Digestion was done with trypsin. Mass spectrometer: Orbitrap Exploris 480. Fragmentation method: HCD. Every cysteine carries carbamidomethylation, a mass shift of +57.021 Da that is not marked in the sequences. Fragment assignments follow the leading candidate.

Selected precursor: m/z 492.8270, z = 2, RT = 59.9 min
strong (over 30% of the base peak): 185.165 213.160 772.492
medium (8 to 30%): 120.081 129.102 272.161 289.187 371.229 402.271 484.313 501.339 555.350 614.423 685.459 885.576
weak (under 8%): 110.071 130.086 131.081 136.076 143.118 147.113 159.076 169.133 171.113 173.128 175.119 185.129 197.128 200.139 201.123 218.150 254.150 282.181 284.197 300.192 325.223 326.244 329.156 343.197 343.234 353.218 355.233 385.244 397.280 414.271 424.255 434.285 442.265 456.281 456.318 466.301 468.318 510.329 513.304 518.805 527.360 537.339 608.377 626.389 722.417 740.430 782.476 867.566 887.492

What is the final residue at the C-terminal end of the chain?
K (lysine).

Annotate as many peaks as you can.
129.102 -> y(1)-H2O; 130.086 -> y(1)-NH3; 131.081 -> SA-CO internal; 147.113 -> y(1); 159.076 -> SA internal; 185.129 -> AI internal; 185.165 -> a(2); 200.139 -> y(2)-H2O; 201.123 -> y(2)-NH3; 213.160 -> b(2); 218.150 -> y(2); 272.161 -> y(3)-NH3; 282.181 -> b(3)-H2O; 284.197 -> AIV internal; 289.187 -> y(3); 300.192 -> b(3); 326.244 -> IVL internal; 343.234 -> y(7)(2+); 353.218 -> b(4)-H2O; 355.233 -> VLAA internal; 371.229 -> b(4); 385.244 -> y(4)-NH3; 397.280 -> AIVL internal; 402.271 -> y(4); 434.285 -> y(9)-H2O(2+); 456.318 -> a(5); 466.301 -> b(5)-H2O; 484.313 -> b(5); 501.339 -> y(5); 614.423 -> y(6); 685.459 -> y(7); 772.492 -> y(8); 867.566 -> y(9)-H2O; 885.576 -> y(9)

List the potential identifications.
VLSAIVLAAK
Match confidence: 99%

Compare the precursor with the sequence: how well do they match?
The error is +1.6 ppm relative to the theoretical m/z of 492.8262.